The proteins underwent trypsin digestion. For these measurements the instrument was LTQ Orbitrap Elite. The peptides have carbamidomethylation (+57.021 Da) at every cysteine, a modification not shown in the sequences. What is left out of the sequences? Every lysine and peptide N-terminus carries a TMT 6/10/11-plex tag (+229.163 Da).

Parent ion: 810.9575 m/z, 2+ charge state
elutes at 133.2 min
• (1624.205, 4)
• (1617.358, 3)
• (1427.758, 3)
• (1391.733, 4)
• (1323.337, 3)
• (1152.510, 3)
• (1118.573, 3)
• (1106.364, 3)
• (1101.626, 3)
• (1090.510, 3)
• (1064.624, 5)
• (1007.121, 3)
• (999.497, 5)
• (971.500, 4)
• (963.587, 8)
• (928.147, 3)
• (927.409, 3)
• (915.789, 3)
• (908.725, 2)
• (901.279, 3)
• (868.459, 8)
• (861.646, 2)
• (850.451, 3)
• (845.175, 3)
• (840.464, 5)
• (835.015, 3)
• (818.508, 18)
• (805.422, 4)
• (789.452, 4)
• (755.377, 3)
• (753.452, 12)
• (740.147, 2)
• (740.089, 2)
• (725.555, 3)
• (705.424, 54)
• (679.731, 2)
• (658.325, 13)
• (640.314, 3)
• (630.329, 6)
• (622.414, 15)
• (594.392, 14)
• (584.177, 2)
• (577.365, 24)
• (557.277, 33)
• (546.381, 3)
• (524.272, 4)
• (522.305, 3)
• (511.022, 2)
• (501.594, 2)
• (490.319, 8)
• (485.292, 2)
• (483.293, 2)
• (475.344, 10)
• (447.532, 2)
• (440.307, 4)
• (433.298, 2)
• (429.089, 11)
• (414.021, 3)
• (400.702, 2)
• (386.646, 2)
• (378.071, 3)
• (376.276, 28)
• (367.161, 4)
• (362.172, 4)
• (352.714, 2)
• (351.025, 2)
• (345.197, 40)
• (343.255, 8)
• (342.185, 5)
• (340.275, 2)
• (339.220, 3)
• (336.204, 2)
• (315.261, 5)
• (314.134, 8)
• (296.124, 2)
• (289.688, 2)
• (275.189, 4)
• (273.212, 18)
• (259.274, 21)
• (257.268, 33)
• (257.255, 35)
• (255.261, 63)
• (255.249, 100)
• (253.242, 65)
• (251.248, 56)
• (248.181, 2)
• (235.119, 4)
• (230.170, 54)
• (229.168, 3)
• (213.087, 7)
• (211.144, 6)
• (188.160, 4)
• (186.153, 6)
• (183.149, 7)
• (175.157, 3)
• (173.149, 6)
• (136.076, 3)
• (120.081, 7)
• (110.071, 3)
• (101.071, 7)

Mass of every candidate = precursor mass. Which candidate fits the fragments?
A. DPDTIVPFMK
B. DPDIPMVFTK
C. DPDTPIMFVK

Best fit: C
In terms of matched b and y ions, the counts are 6 for A, 4 for B and 12 for C.

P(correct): 99%
Explained peaks:
230.170 → intact tag
345.197 → b1
557.277 → b3
376.276 → y1
622.414 → y3
658.325 → b4
753.452 → y4
475.344 → y2
868.459 → b6
963.587 → y6
120.081 → Imm-F
630.329 → a4
840.464 → a6
1064.624 → y7
999.497 → b7
971.500 → a7
755.377 → b5
850.451 → b6-18
640.314 → b4-18
Probable co-eluting peptide: IPHQLFINGEFVDAEGGK, 3+, precursor 810.45. Ions: y2 433.298, b2 440.307, y3 490.319, b3 577.365, b4 705.424, y6 805.422, b5 818.508